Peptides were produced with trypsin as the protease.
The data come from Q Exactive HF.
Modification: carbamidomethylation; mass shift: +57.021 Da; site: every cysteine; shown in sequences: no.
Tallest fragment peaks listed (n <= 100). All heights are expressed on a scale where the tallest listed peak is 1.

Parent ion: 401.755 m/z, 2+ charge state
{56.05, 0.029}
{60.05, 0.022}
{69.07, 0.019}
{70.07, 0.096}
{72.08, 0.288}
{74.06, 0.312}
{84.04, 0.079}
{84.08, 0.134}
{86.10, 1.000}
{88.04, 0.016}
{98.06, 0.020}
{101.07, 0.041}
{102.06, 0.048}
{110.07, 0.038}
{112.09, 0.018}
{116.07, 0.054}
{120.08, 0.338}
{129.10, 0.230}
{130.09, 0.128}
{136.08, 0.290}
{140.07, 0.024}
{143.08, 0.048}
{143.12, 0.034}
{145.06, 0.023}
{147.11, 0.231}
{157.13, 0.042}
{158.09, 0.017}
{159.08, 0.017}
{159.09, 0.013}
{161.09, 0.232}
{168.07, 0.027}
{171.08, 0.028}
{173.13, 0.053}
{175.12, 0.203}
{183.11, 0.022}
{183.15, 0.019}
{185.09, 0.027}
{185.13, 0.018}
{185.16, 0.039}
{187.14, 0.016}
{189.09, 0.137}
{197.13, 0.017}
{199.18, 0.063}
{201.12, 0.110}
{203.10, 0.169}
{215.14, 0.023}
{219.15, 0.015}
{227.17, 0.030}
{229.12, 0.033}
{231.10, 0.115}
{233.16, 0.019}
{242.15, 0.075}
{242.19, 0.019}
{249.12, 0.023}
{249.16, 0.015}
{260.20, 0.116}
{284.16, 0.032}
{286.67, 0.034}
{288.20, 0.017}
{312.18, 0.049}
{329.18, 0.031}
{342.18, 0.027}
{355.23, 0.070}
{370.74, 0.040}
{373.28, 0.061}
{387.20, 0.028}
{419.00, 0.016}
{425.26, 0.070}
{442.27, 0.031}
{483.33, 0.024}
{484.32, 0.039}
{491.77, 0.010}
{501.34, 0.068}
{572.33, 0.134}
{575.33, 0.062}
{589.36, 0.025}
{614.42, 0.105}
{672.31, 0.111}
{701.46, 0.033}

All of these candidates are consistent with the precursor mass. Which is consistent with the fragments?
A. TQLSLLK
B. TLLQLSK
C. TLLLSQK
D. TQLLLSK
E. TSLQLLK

E (TSLQLLK). b and y ions with a match: 4 for A, 3 for B, 3 for C, 2 for D and 6 for E.

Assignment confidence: firm, 99%
Labelled peaks: 147.11 is y1+; 260.20 is y2+; 373.28 is y3+; 501.34 is y4+; 614.42 is y5+; 189.09 is b2+; 129.10 is y1-H2O+; 130.09 is y1-NH3+; 242.19 is y2-H2O+; 483.33 is y4-H2O+; 484.32 is y4-NH3+; 171.08 is b2-H2O+; 284.16 is b3-H2O+; 74.06 is a1+; 161.09 is a2+; 329.18 is internal-SLQ; 355.23 is internal-LQL; 442.27 is internal-SLQL; 60.05 is imm S; 84.04 is imm Q-NH3; 84.08 is imm K-NH3; 86.10 is imm L/I; 101.07 is imm Q